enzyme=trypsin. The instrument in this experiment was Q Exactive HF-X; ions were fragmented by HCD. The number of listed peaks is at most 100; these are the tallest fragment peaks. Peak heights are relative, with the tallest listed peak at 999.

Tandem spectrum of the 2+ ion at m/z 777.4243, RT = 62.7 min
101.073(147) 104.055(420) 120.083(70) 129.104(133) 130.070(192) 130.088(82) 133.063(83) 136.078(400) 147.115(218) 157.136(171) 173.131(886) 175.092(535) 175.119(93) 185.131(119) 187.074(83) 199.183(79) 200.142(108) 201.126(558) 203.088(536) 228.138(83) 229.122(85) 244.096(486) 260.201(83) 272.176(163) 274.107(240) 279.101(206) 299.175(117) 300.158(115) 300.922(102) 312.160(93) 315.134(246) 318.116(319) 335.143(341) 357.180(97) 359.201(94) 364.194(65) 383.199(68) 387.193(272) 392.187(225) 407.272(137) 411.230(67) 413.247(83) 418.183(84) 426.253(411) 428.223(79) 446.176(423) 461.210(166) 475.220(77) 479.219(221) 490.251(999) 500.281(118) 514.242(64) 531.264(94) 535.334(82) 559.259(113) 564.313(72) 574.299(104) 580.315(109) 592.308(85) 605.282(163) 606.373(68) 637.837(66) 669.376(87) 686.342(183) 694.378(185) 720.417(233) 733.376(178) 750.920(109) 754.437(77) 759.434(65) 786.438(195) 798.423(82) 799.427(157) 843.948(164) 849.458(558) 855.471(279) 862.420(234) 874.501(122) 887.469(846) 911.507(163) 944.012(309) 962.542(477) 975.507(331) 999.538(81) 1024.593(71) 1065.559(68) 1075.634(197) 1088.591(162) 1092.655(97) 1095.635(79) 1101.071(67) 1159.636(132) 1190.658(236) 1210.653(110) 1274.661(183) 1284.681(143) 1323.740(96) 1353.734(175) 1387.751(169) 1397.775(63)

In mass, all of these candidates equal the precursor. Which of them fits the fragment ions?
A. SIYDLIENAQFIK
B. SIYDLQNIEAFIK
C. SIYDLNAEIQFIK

Result: A, SIYDLIENAQFIK. b and y ion matches: 13 for A, 11 for B and 11 for C.

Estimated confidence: high
Assignments: a2 173.131; b2 201.126; y7 849.458; y8 962.542; immonium Y 136.078; internal ENA 315.134; y10 1190.658; y6 720.417; internal IYD 392.187; b4 479.219; y1 147.115; y9 1075.634; y11 1353.734; b4-H2O 461.210; immonium Q 101.073; y3 407.272; y1-H2O 129.104; b5-H2O 574.299; internal IEN 357.180; b5 592.308; y2 260.201; y1-NH3 130.088; y4 535.334; internal IENA 428.223; a5 564.313; immonium F 120.083; y5 606.373; b3 364.194